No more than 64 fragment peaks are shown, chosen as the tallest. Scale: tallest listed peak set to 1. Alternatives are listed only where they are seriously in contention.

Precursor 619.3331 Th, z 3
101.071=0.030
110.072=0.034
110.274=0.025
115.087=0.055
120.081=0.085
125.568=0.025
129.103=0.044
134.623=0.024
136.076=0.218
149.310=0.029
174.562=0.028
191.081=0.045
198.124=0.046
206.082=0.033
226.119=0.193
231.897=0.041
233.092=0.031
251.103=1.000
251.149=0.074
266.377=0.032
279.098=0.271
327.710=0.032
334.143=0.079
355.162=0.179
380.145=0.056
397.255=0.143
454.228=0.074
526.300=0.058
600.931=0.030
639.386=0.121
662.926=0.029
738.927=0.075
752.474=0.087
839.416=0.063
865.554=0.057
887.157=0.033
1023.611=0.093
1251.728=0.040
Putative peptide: DYTPQEVSAIILEHLK [0.99]
Modifications: none | Elemental formula: C84H134N20O27 | Calculated mass: 1854.9727 Da | Precursor mass error: +2.6 ppm | Bond coverage: 9 of 15 | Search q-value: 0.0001 | Protein match: Chaperone protein DnaK (dnaK, A0A059XSW6) | Protein positions: 67-82 | Protein's organism: Bacillus subtilis | Stretches of unproven order: D1-Y2, P4-Q5, E6-V7, S8-A9, H14-K16
Labelled peaks: 397.255 y(3); 526.300 y(4); 639.386 y(5); 752.474 y(6); 865.554 y(7); 1023.611 y(9); 1251.728 y(11); 738.927 y(13)++; 279.098 b(2); 380.145 b(3); 129.103 y(1)-H2O; 251.103 a(2); 198.124 internal PQ-CO; 226.119 internal PQ; 251.149 internal HL; 355.162 internal PQE; 454.228 internal PQEV; 101.071 immonium Q; 110.072 immonium H; 136.076 immonium Y

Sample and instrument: Species: Bacillus subtilis subsp. subtilis str. 168. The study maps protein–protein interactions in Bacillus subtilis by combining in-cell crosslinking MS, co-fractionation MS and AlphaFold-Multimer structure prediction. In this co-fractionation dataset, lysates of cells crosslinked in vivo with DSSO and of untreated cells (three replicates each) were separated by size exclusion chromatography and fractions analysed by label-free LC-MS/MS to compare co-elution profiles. Sample conditions: strain: 168. Protein cleavage by trypsin. Spectra from Q Exactive.